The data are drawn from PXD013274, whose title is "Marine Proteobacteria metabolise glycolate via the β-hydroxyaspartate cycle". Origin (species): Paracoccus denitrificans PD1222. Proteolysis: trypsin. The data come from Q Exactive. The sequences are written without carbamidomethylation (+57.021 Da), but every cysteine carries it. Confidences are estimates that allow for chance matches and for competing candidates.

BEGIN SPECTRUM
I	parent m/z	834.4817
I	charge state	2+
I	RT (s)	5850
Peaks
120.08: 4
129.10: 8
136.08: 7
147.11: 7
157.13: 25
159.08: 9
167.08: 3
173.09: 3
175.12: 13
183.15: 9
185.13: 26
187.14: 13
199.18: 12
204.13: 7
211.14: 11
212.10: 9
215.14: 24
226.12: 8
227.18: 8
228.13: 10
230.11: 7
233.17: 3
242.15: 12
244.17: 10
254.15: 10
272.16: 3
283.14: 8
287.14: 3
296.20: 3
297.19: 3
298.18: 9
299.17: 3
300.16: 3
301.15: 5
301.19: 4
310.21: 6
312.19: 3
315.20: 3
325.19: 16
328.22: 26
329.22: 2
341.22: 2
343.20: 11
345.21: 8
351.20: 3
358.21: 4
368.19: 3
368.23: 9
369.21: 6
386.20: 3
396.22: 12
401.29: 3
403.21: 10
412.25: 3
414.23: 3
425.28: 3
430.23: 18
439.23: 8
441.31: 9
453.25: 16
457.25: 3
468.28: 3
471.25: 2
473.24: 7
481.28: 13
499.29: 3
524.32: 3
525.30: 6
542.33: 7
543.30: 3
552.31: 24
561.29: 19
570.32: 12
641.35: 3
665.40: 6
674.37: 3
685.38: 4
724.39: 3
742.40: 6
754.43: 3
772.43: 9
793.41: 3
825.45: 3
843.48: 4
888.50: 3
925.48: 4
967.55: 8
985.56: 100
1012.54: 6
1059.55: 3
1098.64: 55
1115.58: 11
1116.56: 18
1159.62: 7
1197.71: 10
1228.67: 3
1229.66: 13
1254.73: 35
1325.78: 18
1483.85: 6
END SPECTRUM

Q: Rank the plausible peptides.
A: ALGTAGVLPTLITDTPK
Posterior probability: 0.99
Other possibilities: -

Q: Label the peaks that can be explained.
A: y1-H2O at 129.10, y1 at 147.11, a2 at 157.13, internal GT at 159.08, internal TA at 173.09, internal LP-CO at 183.15, b2 at 185.13, internal TL-CO at 187.14, internal LI-CO at 199.18, internal LP at 211.14, internal GTA-H2O at 212.10, internal TL at 215.14, internal LI at 227.18, internal AGV at 228.13, internal GTA at 230.11, b3 at 242.15, y2 at 244.17, internal LGT-H2O at 254.15, internal LGT at 272.16, internal GTAG at 287.14, internal VLP at 310.21, internal LPT at 312.19, a4 at 315.20, b4-H2O at 325.19, internal TLI at 328.22, internal AGVL at 341.22, b4 at 343.20, y3 at 345.21, b5-H2O at 396.22, b5 at 414.23, internal LPTL at 425.28, b6-H2O at 453.25, b6 at 471.25, a7 at 542.33, b7-H2O at 552.31, y5 at 561.29, b7 at 570.32, internal PTLITD at 641.35, b8-H2O at 665.40, y6 at 674.37, y8 at 888.50, y9-H2O at 967.55, y9 at 985.56, y10 at 1098.64, y11 at 1197.71, y12 at 1254.73, y13 at 1325.78, y15 at 1483.85
Looks chimeric with: ADLPIFGGQAIIGPDGK, charge 2, m/z 834.95; its peaks: y2 at 204.13, b3 at 300.16, y5 at 473.24, y11 at 1012.54, y12 at 1159.62